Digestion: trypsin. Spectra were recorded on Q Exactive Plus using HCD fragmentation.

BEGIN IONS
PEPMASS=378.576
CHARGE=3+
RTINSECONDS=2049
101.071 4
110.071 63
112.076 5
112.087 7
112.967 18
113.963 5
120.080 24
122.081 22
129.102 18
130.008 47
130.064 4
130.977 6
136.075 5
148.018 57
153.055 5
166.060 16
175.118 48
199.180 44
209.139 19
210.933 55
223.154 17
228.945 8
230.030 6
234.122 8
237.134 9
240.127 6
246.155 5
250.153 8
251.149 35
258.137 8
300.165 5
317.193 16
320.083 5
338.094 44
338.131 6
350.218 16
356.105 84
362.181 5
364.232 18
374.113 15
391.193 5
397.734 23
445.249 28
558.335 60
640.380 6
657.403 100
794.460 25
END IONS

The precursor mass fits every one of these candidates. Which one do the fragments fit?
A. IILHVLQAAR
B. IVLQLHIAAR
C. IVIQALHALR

Answer: A
Count the b and y ions that match: 8 for A, 3 for B and 1 for C.

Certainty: firm
Explained peaks: 657.403 (y6), 110.071 (imm H), 558.335 (y5), 175.118 (y1), 199.180 (a2), 251.149 (int. LH), 445.249 (y4), 794.460 (y7), 397.734 (y7^2+), 209.139 (int. HV-CO), 364.232 (int. ILH), 223.154 (int. LH-CO), 350.218 (int. LHV), 317.193 (y3), 237.134 (int. HV), 112.087 (imm R-NH3), 640.380 (y6-NH3), 246.155 (y2), 300.165 (y3-NH3), 101.071 (imm Q)